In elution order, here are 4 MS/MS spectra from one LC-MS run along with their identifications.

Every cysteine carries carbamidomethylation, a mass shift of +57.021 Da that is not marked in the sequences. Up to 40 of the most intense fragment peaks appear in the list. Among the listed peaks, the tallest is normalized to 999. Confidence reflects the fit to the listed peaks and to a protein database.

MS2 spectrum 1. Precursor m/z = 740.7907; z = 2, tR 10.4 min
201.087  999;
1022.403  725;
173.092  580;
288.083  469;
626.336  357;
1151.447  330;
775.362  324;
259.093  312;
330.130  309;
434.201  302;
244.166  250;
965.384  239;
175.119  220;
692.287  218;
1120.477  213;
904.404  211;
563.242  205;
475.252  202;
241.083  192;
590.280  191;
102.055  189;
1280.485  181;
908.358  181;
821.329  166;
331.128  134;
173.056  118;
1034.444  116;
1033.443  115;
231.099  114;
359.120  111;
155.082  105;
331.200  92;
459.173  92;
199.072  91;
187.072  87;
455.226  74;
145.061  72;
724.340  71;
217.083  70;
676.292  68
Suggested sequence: AEEEGGSEEEGSDR
Match confidence: 99%
Share of listed intensity explained: 66%
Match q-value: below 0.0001
Taxon: Mus musculus
Fragment matches: 175.119: y1, 434.201: y4, 563.242: y5, 692.287: y6, 821.329: y7, 908.358: y8, 965.384: y9, 1022.403: y10, 1151.447: y11, 1280.485: y12, 201.087: b2, 330.130: b3, 459.173: b4, 173.092: a2, 145.061: internal-GS, 187.072: internal-EG, 199.072: internal-SE-H2O, 217.083: internal-SE, 231.099: internal-EE-CO, 241.083: internal-EE-H2O, 259.093: internal-EE, 331.128: internal-EGGS, 102.055: immonium E

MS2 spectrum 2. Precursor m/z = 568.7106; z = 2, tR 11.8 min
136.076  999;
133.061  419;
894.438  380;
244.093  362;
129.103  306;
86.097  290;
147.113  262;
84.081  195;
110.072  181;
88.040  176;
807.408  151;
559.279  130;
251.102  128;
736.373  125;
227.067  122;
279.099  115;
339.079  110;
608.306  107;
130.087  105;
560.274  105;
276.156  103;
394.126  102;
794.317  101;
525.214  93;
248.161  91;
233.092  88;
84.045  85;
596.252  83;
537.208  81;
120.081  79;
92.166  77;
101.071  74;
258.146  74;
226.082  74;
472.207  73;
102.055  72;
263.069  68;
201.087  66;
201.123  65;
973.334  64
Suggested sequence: YDDM(+15.99)AACM(+15.99)K
Match confidence: 99%
Share of listed intensity explained: 43%
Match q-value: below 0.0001
Fragment matches: 147.113: y1, 525.214: y4, 596.252: y5, 973.334: y8, 279.099: b2, 394.126: b3, 129.103: y1-H2O, 130.087: y1-NH3, 794.317: y7-CH4SO, 251.102: a2, 84.081: immonium K-NH3, 88.040: immonium D, 136.076: immonium Y

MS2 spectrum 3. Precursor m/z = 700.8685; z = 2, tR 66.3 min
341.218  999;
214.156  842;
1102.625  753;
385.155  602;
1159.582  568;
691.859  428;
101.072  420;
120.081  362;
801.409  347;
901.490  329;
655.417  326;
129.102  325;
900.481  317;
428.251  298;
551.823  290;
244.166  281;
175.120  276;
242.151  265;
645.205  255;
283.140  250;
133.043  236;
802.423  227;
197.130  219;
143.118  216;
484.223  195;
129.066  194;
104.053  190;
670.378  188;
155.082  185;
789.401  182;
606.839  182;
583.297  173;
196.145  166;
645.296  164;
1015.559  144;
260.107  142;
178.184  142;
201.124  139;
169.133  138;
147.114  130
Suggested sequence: QICVVMLESPPK
Match confidence: 99%
Share of listed intensity explained: 60%
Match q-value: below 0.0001
Fragment matches: 147.114: y1, 244.166: y2, 341.218: y3, 428.251: y4, 670.378: y6, 801.409: y7, 900.481: y8, 1159.582: y10, 242.151: b2, 129.102: y1-H2O, 385.155: b3-NH3, 484.223: b4-NH3, 583.297: b5-NH3, 101.072: a1, 214.156: a2, 691.859: precursor-H2O++, 260.107: internal-CV, 104.053: immonium M, 133.043: immonium C(cam), 901.490: y8 13C

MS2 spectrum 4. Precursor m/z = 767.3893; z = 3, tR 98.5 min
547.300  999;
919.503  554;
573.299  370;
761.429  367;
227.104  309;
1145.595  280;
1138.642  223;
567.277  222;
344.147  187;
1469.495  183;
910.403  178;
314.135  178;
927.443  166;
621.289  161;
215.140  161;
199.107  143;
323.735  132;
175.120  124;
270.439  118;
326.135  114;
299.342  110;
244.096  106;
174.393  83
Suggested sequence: QLENVLDDLDPESATLPAGFR
Match confidence: 90%
Share of listed intensity explained: 74%
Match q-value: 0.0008
Taxon: Mus musculus
Fragment matches: 175.120: y1, 547.300: y5, 761.429: y7, 919.503: y9, 1145.595: y11, 573.299: y11++, 927.443: b8, 567.277: b5-NH3, 199.107: internal-PE-CO, 215.140: internal-TL, 227.104: internal-PE, 314.135: internal-PES, 344.147: internal-LDD

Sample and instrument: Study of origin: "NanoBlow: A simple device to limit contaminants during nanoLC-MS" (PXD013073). Species sampled: Mus musculus. The study tests a simple gas-curtain device (NanoBlow) that keeps contaminant ions out of the mass spectrometer inlet during nanoLC-MS. A mouse brain tryptic digest was injected repeatedly at two peptide loads to follow contaminant build-up and peptide identifications over many injections. Whole mouse brain lysed in SDC, reduced/alkylated, trypsin digested, HLB-SPE cleanup; Easy-nLC 1000 with 7 cm C18-AQ column, 12 or 120 min gradients, Q Exactive positive mode, top-15 DDA HCD. Digested with trypsin. Spectra were acquired by HCD fragmentation; the instrument was Q Exactive.